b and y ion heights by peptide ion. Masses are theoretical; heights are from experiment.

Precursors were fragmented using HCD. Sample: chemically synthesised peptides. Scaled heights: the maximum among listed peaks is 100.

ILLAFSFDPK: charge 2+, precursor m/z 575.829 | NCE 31
147.113	4	y1
227.175	92	b2
244.166	100	y2
340.259	15	b3
359.193	7	y3
411.297	5	b4
506.261	5	y4
593.293	17	y5
740.361	48	y6
811.398	59	y7
907.492	2	b8
924.483	99	y8
1037.567	13	y9

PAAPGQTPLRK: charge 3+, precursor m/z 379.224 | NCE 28
147.113	2	y1
169.097	20	b2
240.134	20	b3
257.179	26	y4++
303.214	2	y2
307.703	5	y5++
337.187	2	b4
371.732	1	y6++
394.208	23	b5
400.243	2	y7++
416.298	8	y3
448.769	58	y8++
484.288	18	y9++
513.351	100	y4
519.806	7	y10++
522.267	24	b6
614.398	22	y5
623.315	1	b7
742.457	2	y6
799.478	6	y7
896.531	3	y8

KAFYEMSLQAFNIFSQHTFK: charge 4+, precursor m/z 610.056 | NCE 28
147.113	7	y1
200.139	9	b2
294.181	7	y2
320.160	4	b5++
347.208	5	b3
374.193	2	y6++
395.229	8	y3
429.197	14	b7++
447.727	12	y7++
489.917	4	y12+++
504.269	8	y8++
510.271	17	b4
527.612	9	y13+++
532.288	11	y4
561.291	26	y9++
585.287	8	b10++
634.825	42	y10++
639.314	71	b5
660.346	4	y5
670.343	100	y11++
734.373	99	y12++
747.378	29	y6
770.354	38	b6
790.915	28	y13++
834.431	25	y14++
857.386	76	b7
894.447	58	y7
899.951	5	y15++
970.470	30	b8
1007.531	11	y8
1098.529	5	b9
1121.574	15	y9
1268.642	6	y10
1339.679	3	y11

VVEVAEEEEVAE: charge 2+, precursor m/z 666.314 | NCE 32
148.060	100	y1
199.144	20	b2
219.098	60	y2
328.187	28	b3
427.255	16	b4
498.292	9	b5
627.335	15	b6
756.377	15	b7
885.420	19	b8
1014.463	16	b9

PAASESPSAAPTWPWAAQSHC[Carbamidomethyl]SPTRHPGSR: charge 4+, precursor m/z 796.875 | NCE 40
169.097	69	b2
175.119	100	y1
240.134	53	b3
327.166	41	b4
416.225	29	y4
456.209	22	b5
543.241	36	b6
553.284	37	y5
689.823	22	y12++
753.853	24	y13++
789.371	51	y14++
824.890	32	y15++
869.400	20	b10
917.929	23	y16++
966.453	75	b11
966.456	75	y17++
1059.495	18	y18++
1158.546	17	y20++

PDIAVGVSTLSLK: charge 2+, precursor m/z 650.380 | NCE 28
147.113	5	y1
213.087	63	b2
260.197	3	y2
326.171	55	b3
347.229	7	y3
397.208	65	b4
452.279	1	y9++
460.313	2	y4
496.277	31	b5
544.340	1	y11++
553.298	7	b6
561.361	4	y5
648.393	20	y6
652.366	5	b7
739.398	2	b8
747.461	12	y7
804.483	100	y8
840.446	1	b9
903.551	45	y9
953.530	1	b10
974.588	41	y10
1040.562	1	b11
1087.672	16	y11
1202.699	9	y12

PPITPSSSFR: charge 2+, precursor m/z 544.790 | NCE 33
175.119	34	y1
195.113	13	b2
308.197	21	b3
340.672	11	y6++
391.196	8	y7++
409.245	36	b4
496.251	37	y4
496.264	37	y9++
583.283	10	y5
680.336	100	y6
767.393	9	b8
781.384	65	y7
894.468	26	y8
991.521	15	y9

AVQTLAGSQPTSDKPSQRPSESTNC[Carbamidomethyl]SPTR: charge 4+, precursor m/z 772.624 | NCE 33
171.113	27	b2
175.119	4	y1
299.171	27	b3
373.219	3	y3
400.219	21	b4
460.251	2	y4
513.303	5	b5
568.597	1	y15+++
584.340	3	b6
611.295	4	y16+++
618.270	1	y11++
620.282	2	y5
678.648	2	y18+++
712.331	3	y19+++
734.325	2	y6
744.682	63	y20+++
760.350	1	y13++
787.368	3	y21+++
803.866	4	y14++
816.379	8	y22+++
835.373	47	y7
835.386	47	y23+++
852.392	60	y15++
859.065	61	y24+++
896.760	16	y25+++
916.439	46	y16++
922.405	5	y8
930.442	15	y26+++
973.128	2	y27+++
973.953	8	y17++
1017.469	14	y18++
1051.447	1	y9
1067.993	10	y19++
1116.519	100	y20++
1180.548	4	y21++
1224.064	3	y22++
1235.532	4	y11
1252.575	7	y23++
1288.094	7	y24++
1344.636	1	y25++